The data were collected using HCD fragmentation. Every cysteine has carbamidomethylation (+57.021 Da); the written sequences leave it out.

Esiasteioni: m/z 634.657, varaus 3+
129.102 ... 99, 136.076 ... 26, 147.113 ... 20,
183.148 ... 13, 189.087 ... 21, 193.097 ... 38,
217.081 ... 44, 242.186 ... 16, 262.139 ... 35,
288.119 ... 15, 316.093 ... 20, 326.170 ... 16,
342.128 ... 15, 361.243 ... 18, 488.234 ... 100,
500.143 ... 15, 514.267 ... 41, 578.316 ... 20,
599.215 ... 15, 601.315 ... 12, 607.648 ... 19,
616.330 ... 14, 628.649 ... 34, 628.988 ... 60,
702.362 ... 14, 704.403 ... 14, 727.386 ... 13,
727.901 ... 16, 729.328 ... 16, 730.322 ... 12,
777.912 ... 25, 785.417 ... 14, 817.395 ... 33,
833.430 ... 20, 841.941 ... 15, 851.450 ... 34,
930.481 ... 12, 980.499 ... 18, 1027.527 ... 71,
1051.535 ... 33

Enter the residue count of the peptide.
The peptide has 17 residues.

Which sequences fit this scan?
QGM(ox)DSVIKPLDTIPEDK
How sure: high

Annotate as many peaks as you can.
y1 (147.11); y2 (262.14); y4 (488.23); y5 (601.32); y6 (702.36); y7 (817.40); y8 (930.48); y9 (1027.53); y9 2+ (514.27); y10 2+ (578.32); y13 2+ (727.90); y14 2+ (785.42); y1-H2O (129.10); b3-NH3 (316.09); b7-H2O (729.33); prec-H2O 3+ (628.65); prec-NH3 3+ (628.99); internal DT-CO (189.09); internal DT (217.08); internal IK (242.19); internal PLD (326.17); internal PED (342.13)

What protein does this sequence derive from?
Cyclin-dependent kinase 14 (CDK14, O94921), residues 53 to 69.

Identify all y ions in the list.
y1, y2, y4, y5, y6, y7, y8, y9, y10, y13 and y14.

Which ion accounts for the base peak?
m/z 488.234 = y4; the last 4 residues (PEDK), charge 1+.

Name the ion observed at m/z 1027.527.
m/z 1027.527 is assigned as y9, that is, the last 9 residues (PLDTIPEDK), charge 1+.